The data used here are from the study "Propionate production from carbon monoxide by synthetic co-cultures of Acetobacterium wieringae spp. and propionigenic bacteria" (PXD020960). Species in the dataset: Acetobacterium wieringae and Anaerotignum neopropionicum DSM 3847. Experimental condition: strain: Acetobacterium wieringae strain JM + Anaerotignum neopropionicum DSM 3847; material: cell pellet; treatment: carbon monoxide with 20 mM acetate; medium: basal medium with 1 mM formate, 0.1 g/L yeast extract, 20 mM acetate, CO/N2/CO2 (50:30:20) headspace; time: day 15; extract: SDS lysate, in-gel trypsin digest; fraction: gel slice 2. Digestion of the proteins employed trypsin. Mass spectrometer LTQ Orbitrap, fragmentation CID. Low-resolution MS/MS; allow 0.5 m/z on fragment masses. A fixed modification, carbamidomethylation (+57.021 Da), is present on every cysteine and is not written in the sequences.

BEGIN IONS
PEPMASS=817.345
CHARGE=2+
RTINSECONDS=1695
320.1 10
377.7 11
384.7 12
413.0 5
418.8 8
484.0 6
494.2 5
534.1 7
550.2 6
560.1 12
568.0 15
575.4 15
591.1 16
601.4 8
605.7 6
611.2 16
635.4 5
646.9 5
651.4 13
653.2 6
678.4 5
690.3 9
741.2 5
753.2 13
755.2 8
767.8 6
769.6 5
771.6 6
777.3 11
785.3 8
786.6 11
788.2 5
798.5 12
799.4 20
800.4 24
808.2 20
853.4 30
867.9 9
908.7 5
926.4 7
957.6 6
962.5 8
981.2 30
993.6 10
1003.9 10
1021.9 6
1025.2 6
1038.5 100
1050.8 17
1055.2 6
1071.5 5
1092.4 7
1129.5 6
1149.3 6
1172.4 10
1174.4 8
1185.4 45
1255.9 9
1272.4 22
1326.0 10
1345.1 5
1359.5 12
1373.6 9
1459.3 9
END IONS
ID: EMTSFGQYDDVADR (high)
Mods: none | Calculated mass: 1632.6726 Da | Explained intensity: 45% | Bonds covered: 10 of 13 | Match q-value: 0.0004
Fragment matches: 1038.5: y9, 1185.4: y10, 981.2: y8, 853.4: y7, 1272.4: y11, 808.2: precursor-H2O 2+, 568.0: a5, 575.4: y5, 753.2: y13 2+ or a7, 690.3: y6, 1373.6: y12, 1459.3: b13, 1174.4: b10, 926.4: b8-H2O, 653.2: b6, 635.4: b6-H2O